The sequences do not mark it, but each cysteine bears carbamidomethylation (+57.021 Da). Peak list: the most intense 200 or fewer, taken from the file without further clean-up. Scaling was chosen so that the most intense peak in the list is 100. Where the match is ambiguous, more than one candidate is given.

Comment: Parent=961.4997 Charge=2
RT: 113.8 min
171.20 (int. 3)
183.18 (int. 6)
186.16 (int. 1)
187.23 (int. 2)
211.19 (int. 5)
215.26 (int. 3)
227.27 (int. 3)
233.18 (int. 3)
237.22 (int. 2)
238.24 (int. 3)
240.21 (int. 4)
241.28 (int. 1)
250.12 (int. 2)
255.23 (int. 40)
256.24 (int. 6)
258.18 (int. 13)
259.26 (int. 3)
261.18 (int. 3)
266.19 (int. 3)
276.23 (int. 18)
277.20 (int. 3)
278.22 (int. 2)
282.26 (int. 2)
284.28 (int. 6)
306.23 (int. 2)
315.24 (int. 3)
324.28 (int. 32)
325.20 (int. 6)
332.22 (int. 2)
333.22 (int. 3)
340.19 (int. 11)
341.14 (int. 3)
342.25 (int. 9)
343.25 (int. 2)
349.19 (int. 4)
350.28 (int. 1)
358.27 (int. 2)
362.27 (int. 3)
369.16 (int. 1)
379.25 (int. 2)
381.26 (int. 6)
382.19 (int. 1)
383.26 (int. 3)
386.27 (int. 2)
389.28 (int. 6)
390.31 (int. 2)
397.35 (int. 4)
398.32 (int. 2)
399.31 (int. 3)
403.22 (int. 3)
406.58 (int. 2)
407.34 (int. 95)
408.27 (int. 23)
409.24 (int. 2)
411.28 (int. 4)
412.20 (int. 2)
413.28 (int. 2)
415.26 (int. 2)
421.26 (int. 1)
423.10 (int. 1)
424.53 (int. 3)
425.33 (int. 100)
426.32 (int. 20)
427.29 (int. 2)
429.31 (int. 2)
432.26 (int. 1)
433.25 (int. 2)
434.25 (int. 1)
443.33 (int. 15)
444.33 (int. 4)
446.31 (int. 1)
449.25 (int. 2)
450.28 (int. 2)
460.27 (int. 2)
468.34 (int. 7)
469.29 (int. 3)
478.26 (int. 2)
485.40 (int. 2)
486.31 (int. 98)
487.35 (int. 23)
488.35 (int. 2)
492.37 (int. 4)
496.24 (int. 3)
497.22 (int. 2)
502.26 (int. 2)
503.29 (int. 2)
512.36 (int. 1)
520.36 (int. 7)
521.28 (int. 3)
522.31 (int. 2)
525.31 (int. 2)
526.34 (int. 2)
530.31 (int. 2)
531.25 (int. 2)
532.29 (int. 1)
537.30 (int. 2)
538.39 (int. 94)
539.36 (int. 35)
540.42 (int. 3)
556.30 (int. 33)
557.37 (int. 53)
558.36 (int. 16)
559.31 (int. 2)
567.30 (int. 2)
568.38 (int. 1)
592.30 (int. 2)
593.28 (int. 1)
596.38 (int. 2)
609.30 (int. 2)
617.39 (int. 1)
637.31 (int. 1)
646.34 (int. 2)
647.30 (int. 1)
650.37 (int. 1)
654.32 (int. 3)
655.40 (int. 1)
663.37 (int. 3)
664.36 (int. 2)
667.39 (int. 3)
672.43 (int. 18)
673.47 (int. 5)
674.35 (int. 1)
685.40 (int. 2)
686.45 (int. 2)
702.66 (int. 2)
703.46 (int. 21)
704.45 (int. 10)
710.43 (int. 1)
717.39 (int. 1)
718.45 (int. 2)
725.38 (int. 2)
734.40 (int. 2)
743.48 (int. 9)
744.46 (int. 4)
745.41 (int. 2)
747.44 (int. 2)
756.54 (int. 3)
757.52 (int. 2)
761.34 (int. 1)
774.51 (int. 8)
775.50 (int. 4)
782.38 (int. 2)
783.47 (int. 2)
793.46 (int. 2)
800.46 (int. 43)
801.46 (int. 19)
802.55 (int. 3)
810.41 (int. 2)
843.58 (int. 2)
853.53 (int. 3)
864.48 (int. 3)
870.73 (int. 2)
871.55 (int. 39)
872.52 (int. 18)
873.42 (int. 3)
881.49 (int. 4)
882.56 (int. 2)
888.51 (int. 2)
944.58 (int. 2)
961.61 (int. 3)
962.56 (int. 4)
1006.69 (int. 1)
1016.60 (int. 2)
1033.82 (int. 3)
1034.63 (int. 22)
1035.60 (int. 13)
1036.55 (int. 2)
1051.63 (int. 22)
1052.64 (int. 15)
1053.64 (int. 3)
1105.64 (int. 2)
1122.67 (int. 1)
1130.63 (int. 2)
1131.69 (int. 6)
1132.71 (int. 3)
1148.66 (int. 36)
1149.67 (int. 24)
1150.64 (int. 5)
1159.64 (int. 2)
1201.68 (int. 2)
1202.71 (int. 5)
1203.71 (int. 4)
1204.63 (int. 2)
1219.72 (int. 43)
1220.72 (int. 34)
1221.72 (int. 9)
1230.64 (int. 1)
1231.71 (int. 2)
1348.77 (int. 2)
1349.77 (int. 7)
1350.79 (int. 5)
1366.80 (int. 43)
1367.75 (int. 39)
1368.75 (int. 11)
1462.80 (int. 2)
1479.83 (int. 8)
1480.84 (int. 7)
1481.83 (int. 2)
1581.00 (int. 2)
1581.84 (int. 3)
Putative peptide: [+27.9949]-LLSTLFANYAGADAPIEK
Chance of being right: 0.90
Modified residues: formylation on the N-terminus
Chemical formula: C88H136N20O28
Matched intensity: 71%
Source protein: Myosin-7 (MYH7, P12883)
Protein positions: 616-633
Protein's organism: Homo sapiens
Residues the ladder does not order: L1-L2, E17-K18
Peak assignments: y2 +EK 276.23; y3 +I 389.28; y4 +P 486.31; y5 +A 557.37; y6 +D 672.43; y7 +A 743.48; y8 +G 800.46; y9 +A 871.55; y10 +Y 1034.63; y11 +N 1148.66; y12 +A 1219.72; y13 +F 1366.80; y14 +L 1479.83; b2 +[+27.9949]-LL 255.23; b3 +S 342.25; b4 +T 443.33; b5 +L 556.30; b6 +F 703.46; b7 +A 774.51; b8 +N 888.51; b9 +Y 1051.63; y2-H2O 258.18; y4-H2O 468.34; y9-H2O 853.53; y11-NH3 1131.69; y12-NH3 1202.71; y13-NH3 1349.77; b3-H2O 324.28; b4-H2O 425.33; b5-H2O 538.39; b6-H2O 685.40; b7-H2O 756.54; b10-NH3 1105.64; a2 227.27; y3 13C 390.31; b4-H2O 13C 426.32; b4 13C 444.33; y4 13C 487.35; b5-H2O 13C 539.36; y5 13C 558.36; y6 13C 673.47; b6 13C 704.45; y7 13C 744.46; b7 13C 775.50; y8 13C 801.46; y9 13C 872.52; y10 13C 1035.60; b9 13C 1052.64; y11-NH3 13C 1132.71; y11 13C 1149.67; y12-NH3 13C 1203.71; y12 13C 1220.72; y13-NH3 13C 1350.79; y13 13C 1367.75; y14 13C 1480.84

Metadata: Material from Homo sapiens was analysed. Sample details: material: skeletal muscle biopsy; clinical group: healthy (no neuromuscular disorder); extract: whole tissue protein lysate, tryptic digest. The peptides come from proteins digested with trypsin. Peptides were fragmented with HCD and the spectra were recorded on Orbitrap Fusion Lumos. Low-resolution MS/MS; allow 0.5 m/z on fragment masses.